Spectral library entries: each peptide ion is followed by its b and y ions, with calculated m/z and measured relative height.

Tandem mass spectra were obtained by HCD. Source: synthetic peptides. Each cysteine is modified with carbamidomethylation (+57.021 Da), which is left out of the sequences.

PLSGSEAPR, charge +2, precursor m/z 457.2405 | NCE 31
1. 175.119,50 y1+
2. 211.144,180 b2+
3. 272.172,30 y2+
4. 298.176,50 b3+
5. 343.209,70 y3+
6. 472.251,20 y4+
7. 559.283,40 y5+
8. 616.305,150 y6+
9. 703.337,1000 y7+
10. 816.421,310 y8+

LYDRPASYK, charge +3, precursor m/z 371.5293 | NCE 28
1. 147.113,260 y1+
2. 277.155,20 b2+
3. 310.176,80 y2+
4. 361.203,190 y6++
5. 397.208,40 y3+
6. 418.717,400 y7++
7. 468.245,20 y4+
8. 500.248,1000 y8++
9. 565.298,70 y5+
10. 721.399,20 y6+
11. 836.426,50 y7+

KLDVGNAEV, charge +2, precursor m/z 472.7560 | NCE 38
1. 118.086,1000 y1+
2. 242.186,50 b2+
3. 247.129,20 y2+
4. 257.155,50 b5++
5. 357.213,310 b3+
6. 456.282,280 b4+
7. 513.303,260 b5+
8. 627.346,480 b6+
9. 698.383,370 b7+
10. 827.426,80 b8+

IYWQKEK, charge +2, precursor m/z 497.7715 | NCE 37
1. 147.113,154 y1+
2. 276.155,215 y2+
3. 277.155,154 b2+
4. 359.698,62 y5++
5. 360.197,15 b5++
6. 404.250,662 y3+
7. 441.229,185 y6++
8. 532.309,338 y4+
9. 718.388,1000 y5+
10. 719.388,292 b5+
11. 881.452,554 y6+

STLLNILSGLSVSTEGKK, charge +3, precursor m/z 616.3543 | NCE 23
1. 189.087,250 b2+
2. 302.171,120 b3+
3. 415.255,70 b4+
4. 503.282,20 y10++
5. 529.298,20 b5+
6. 546.798,90 y11++
7. 603.340,300 y12++
8. 642.382,30 b6+
9. 649.352,20 y6+
10. 659.882,160 y13++
11. 716.904,750 y14++
12. 748.420,20 y7+
13. 773.446,820 y15++
14. 829.988,1000 y16++
15. 835.452,30 y8+
16. 880.512,30 y17++
17. 1005.557,20 y10+
18. 1092.589,40 y11+
19. 1205.674,20 y12+

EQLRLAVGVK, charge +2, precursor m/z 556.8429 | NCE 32
1. 147.113,960 y1+
2. 246.181,180 y2+
3. 258.108,70 b2+
4. 303.203,400 y3+
5. 356.211,40 b6++
6. 402.271,120 y4+
7. 405.745,20 b7++
8. 428.292,30 y8++
9. 434.256,100 b8++
10. 473.308,70 y5+
11. 492.322,220 y9++
12. 527.294,70 b4+
13. 586.392,70 y6+
14. 640.378,40 b5+
15. 711.415,220 b6+
16. 742.493,40 y7+
17. 810.483,340 b7+
18. 855.577,90 y8+
19. 867.505,1000 b8+
20. 966.573,690 b9+